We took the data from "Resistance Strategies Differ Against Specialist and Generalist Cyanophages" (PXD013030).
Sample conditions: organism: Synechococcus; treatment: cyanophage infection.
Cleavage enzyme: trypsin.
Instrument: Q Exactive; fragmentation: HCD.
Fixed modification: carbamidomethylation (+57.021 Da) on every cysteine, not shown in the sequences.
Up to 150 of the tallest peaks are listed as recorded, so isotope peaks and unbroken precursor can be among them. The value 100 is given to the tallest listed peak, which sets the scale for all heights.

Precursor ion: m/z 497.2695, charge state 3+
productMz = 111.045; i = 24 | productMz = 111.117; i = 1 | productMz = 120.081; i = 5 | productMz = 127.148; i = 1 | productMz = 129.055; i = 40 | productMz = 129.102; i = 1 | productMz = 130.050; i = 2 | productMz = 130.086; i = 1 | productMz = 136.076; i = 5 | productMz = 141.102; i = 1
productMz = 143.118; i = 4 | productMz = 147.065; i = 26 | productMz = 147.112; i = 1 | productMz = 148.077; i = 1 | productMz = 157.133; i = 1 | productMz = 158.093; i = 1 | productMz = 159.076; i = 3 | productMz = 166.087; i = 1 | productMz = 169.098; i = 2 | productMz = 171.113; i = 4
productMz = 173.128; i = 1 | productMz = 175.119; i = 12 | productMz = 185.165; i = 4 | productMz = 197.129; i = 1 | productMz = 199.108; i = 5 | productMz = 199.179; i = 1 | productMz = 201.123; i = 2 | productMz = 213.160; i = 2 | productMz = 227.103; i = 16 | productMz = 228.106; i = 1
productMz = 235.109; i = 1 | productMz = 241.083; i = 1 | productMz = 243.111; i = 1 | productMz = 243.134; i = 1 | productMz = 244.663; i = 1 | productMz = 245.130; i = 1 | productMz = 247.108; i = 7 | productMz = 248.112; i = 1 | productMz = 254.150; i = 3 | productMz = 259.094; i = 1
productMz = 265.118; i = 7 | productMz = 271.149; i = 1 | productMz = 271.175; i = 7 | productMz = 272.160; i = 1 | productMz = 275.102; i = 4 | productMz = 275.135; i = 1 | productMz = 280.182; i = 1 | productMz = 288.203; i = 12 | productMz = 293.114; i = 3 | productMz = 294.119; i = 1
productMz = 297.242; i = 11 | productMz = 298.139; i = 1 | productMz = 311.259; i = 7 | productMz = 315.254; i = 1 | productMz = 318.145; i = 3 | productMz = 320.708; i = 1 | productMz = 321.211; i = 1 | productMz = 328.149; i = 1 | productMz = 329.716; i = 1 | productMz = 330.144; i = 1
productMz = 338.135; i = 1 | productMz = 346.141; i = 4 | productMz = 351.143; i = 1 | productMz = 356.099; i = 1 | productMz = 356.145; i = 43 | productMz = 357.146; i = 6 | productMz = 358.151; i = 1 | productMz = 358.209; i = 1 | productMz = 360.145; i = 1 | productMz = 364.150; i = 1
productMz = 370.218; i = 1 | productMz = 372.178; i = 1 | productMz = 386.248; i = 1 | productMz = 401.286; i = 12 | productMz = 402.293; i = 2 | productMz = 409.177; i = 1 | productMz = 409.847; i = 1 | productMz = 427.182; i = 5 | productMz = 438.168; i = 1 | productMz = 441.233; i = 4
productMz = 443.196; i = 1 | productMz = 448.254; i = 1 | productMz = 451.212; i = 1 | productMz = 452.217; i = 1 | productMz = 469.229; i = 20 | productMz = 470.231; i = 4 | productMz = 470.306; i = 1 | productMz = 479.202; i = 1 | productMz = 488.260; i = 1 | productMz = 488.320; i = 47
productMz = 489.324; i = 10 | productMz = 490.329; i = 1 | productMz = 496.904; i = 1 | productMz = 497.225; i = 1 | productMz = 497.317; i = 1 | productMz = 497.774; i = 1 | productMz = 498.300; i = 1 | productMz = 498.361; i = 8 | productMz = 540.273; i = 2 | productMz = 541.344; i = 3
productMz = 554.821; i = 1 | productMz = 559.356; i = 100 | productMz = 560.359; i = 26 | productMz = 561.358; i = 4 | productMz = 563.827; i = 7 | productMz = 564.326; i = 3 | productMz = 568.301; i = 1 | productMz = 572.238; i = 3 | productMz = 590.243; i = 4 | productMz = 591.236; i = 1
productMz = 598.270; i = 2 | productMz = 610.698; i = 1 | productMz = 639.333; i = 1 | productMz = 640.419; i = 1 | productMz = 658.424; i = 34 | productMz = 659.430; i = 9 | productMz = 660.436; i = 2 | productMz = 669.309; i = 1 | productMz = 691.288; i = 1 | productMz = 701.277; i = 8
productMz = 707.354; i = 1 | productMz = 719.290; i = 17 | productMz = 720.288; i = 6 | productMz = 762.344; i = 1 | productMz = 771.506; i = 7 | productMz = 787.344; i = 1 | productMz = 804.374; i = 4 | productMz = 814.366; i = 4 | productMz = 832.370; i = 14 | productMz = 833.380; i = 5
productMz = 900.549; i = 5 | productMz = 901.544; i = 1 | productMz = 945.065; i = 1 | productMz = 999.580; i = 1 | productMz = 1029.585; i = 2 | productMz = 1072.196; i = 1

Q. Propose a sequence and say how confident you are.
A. EYAPEELVASIIR (99%)

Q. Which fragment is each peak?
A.
136.076	Imm-Y
141.102	int AP-CO
143.118	int VA-CO
158.093	y1-NH3
159.076	int AS
169.098	int AP
171.113	int VA
173.128	int SI-CO
175.119	y1
185.165	int LV-CO
199.108	int PE-CO
201.123	int SI
213.160	int LV
227.103	int PE
228.106	int PE isotope
235.109	int YA
241.083	int EE-H2O
243.134	int EL
244.663	y4²⁺
254.150	int ASI-H2O
259.094	int EE
265.118	a2
271.175	y2-NH3
272.160	int ASI
275.102	b2-H2O
280.182	y5²⁺
288.203	y2
293.114	b2
294.119	b2 isotope
298.139	int APE
320.708	y6-H2O²⁺
321.211	y6-H2O²⁺ isotope
329.716	y6²⁺
338.135	int PEE-H2O
346.141	b3-H2O
356.145	int PEE
357.146	int PEE isotope
358.151	int PEE 2nd isotope
364.150	b3
372.178	int EEL
401.286	y3
402.293	y3 isotope
427.182	int APEE
443.196	b4-H2O
469.229	int PEEL
470.231	int PEEL isotope
470.306	y4-H2O
488.320	y4
489.324	y4 isotope
490.329	y4 2nd isotope
541.344	y5-H2O
554.821	y10-H2O²⁺
559.356	y5
560.359	y5 isotope
561.358	y5 2nd isotope
563.827	y10²⁺
564.326	y10²⁺ isotope
568.301	int PEELV
572.238	b5-H2O
590.243	b5
639.333	int PEELVA
640.419	y6-H2O
658.424	y6
659.430	y6 isotope
660.436	y6 2nd isotope
701.277	b6-H2O
719.290	b6
720.288	b6 isotope
771.506	y7
804.374	a7
814.366	b7-H2O
832.370	b7
833.380	b7 isotope
900.549	y8
1029.585	y9

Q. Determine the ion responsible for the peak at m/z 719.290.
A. m/z 719.290: b6, the first 6 residues (EYAPEE), charge 1+.

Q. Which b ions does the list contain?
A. b2, b3, b5, b6 and b7.